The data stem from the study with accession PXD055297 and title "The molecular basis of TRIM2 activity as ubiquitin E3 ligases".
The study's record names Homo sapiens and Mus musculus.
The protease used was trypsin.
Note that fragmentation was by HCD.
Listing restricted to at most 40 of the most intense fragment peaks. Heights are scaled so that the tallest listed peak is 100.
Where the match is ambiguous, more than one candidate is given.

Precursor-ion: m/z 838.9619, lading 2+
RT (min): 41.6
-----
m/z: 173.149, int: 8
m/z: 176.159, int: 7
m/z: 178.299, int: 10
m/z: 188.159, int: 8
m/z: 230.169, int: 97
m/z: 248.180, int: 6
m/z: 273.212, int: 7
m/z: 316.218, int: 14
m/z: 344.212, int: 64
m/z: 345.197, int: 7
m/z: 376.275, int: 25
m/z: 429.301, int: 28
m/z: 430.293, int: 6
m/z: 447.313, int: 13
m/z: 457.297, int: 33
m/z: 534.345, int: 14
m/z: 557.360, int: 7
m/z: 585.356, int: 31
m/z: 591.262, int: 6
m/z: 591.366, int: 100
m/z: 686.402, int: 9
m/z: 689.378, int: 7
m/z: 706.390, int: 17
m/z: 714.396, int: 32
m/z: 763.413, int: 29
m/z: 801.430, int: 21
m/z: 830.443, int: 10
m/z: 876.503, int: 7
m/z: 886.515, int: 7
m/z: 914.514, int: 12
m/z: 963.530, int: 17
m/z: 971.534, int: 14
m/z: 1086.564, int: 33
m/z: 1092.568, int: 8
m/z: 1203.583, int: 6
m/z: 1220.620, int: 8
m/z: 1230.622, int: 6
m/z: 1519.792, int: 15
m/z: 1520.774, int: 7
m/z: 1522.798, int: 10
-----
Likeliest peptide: (tmt)-NIQESLGN(deam)GSAK(tmt)
Confidence: 99%
Modifications: a TMT 6/10/11-plex tag on the N-terminus, deamidation on N8 and a TMT 6/10/11-plex tag on K12
Molecular formula: C65[13C]8H123N17[15N]2O25
Calculated monoisotopic mass: 1675.9147 Da
Error: -3.2 ppm
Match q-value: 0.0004
Protein match: Origin recognition complex subunit 2 (Orc2, Q60862)
Residues: 77-88
Interpreted peaks:
-----
m/z: 173.149, int: 8, ann: none
m/z: 176.159, int: 7, ann: none
m/z: 178.299, int: 10, ann: none
m/z: 188.159, int: 8, ann: none
m/z: 230.169, int: 97, ann: intact tag
m/z: 248.180, int: 6, ann: none
m/z: 273.212, int: 7, ann: none
m/z: 316.218, int: 14, ann: a1+
m/z: 344.212, int: 64, ann: b1+
m/z: 345.197, int: 7, ann: none
m/z: 376.275, int: 25, ann: y1+
m/z: 429.301, int: 28, ann: a2+
m/z: 430.293, int: 6, ann: none
m/z: 447.313, int: 13, ann: y2+
m/z: 457.297, int: 33, ann: b2+
m/z: 534.345, int: 14, ann: y3+
m/z: 557.360, int: 7, ann: a3+
m/z: 585.356, int: 31, ann: b3+
m/z: 591.262, int: 6, ann: none
m/z: 591.366, int: 100, ann: y4+
m/z: 686.402, int: 9, ann: a4+
m/z: 689.378, int: 7, ann: none
m/z: 706.390, int: 17, ann: y5+
m/z: 714.396, int: 32, ann: b4+
m/z: 763.413, int: 29, ann: y6+
m/z: 801.430, int: 21, ann: b5+
m/z: 830.443, int: 10, ann: parent-NH3++
m/z: 876.503, int: 7, ann: y7+
m/z: 886.515, int: 7, ann: a6+
m/z: 914.514, int: 12, ann: b6+
m/z: 963.530, int: 17, ann: y8+
m/z: 971.534, int: 14, ann: b7+
m/z: 1086.564, int: 33, ann: b8+
m/z: 1092.568, int: 8, ann: y9+
m/z: 1203.583, int: 6, ann: none
m/z: 1220.620, int: 8, ann: y10+
m/z: 1230.622, int: 6, ann: b10+
m/z: 1519.792, int: 15, ann: none
m/z: 1520.774, int: 7, ann: none
m/z: 1522.798, int: 10, ann: none
-----